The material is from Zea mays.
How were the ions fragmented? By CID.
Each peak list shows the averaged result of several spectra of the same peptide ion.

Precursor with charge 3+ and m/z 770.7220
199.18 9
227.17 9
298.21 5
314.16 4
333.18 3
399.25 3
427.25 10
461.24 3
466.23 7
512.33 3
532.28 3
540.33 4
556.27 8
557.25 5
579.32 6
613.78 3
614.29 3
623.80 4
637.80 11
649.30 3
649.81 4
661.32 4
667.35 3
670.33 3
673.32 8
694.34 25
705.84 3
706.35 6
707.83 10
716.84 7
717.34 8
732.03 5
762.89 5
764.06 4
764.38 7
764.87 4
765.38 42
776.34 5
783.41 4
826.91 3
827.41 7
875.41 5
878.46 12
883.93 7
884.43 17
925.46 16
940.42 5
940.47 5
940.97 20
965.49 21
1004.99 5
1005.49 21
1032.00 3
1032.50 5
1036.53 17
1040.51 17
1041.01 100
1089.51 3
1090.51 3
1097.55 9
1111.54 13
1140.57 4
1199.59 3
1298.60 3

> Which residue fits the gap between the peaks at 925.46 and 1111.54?
They sit 186.08 apart, and that matches tryptophan (W) (residue mass 186.08).

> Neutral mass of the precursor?
By the relation M = (m/z − 1.00728) × 3, M is 2309.144 Da.

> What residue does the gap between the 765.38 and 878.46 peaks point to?
A residue mass of 113.08, that of leucine or isoleucine (L/I), matches the observed gap of 113.08.

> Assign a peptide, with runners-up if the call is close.
#1 QLRPDLSDWYASLADLYQR [firm, 99%]

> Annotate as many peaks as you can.
765.38 is y6; 694.34 is y5; 965.49 is y8; 1036.53 is y9; 925.46 is b8; 1111.54 is b9; 878.46 is y7; 637.80 is b10++; 707.83 is b12-H2O++; 556.27 is b9++; 673.32 is b11++; 717.34 is b12++ M+1; 466.23 is y3; 716.84 is b12++; 579.32 is y4; 764.87 is b13-NH3++; 1199.59 is y10

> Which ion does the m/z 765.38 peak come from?
Assignment for m/z 765.38: y6, i.e. the last 6 residues (ADLYQR), charge 1+.